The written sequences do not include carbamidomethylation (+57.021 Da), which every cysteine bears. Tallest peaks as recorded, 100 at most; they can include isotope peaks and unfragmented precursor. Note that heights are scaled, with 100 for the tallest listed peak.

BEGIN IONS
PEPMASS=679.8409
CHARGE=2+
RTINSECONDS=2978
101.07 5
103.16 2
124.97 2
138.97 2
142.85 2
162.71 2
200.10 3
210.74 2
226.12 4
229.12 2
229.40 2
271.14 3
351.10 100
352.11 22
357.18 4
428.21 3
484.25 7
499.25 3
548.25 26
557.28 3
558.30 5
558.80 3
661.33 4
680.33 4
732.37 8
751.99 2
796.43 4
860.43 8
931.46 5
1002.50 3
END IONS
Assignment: VEQAAQAIPM(+15.99)ER
Posterior probability: 0.99
Theoretical neutral mass: 1357.6660 Da
Mass error: +0.9 ppm
Bonds covered: 7 of 11
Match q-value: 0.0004
Organism: Mus musculus
Fragment annotation:
- 101.07: imm Q
- 229.12: b2+
- 271.14: internal QAA
- 357.18: b3+
- 428.21: b4+
- 484.25: y4-CH4SO+
- 499.25: b5+
- 548.25: y4+
- 557.28: y10-NH3++
- 661.33: y5+
- 732.37: y6+
- 796.43: y7-CH4SO+
- 860.43: y7+
- 931.46: y8+
- 1002.50: y9+

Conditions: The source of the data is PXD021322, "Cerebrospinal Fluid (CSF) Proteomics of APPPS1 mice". Taxonomy: Mus musculus. The sample: material: cerebrospinal fluid; time: adult. Protease: trypsin. Spectra from Q Exactive, fragmentation method HCD.